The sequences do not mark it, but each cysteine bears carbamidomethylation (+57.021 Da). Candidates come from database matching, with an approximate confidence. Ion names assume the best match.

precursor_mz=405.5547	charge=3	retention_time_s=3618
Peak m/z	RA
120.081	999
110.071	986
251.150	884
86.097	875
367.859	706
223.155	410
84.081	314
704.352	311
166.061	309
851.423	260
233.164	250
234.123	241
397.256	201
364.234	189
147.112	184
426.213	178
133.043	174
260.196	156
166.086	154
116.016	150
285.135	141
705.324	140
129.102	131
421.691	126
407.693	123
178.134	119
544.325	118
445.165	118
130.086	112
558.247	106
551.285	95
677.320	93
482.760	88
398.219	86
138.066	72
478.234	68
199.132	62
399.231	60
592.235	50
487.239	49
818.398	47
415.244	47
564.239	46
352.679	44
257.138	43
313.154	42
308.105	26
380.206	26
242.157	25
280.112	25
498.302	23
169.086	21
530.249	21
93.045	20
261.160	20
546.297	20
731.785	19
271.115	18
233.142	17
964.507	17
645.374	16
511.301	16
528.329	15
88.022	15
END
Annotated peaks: y(1)+ +K (147.11), y(2)+ +L (260.20), y(3)+ +H (397.26), y(3)++ (199.13), y(4)+ +F (544.33), y(5)+ +C (704.35), y(5)++ (352.68), y(6)+ +F (851.42), y(6)++ (426.21), y(7)+ +L (964.51), y(7)++ (482.76), y(8)++ +H (551.29), y(8)+++ (367.86), b(2)+ +LH (251.15), b(3)+ +L (364.23), b(4)+ +F (511.30), b(6)+ +CF (818.40), b(7)++ +H (478.23), y(1)-H2O+ (129.10), y(1)-NH3+ (130.09), b(2)-H2O+ (233.14), a(2)+ (223.16), int LF-CO (233.16), int FH-CO (257.14), int LF (261.16), int FC-CO (280.11), int FH (285.14), int FC (308.11), int HLF (398.22), int CFH (445.17), int HLFC (558.25), int FCFH (592.24), immonium K-NH3 (84.08), immonium L/I (86.10), immonium H (110.07), immonium F (120.08), immonium C(cam) (133.04)
Candidate: LHLFCFHLK (confidence 0.99)
Formula: C59H87N15O11S
Mass error: -0.6 ppm
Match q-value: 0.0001
Precursor neutral mass: 1213.642 Da

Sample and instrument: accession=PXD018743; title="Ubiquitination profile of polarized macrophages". Organism: Mus musculus. Urea lysis, DTT reduction, iodoacetamide alkylation, trypsin digestion, C18 desalting, K-ε-GG antibody enrichment (PTMScan); nanoLC on 30 cm C18 column, Q Exactive Plus data-dependent top 10, positive mode. Conditions of this sample: material: macrophages; treatment: lipopolysaccharide; extract: K-ε-GG ubiquitin remnant peptide enrichment. Proteolysis was carried out with trypsin. The fragments were produced by HCD.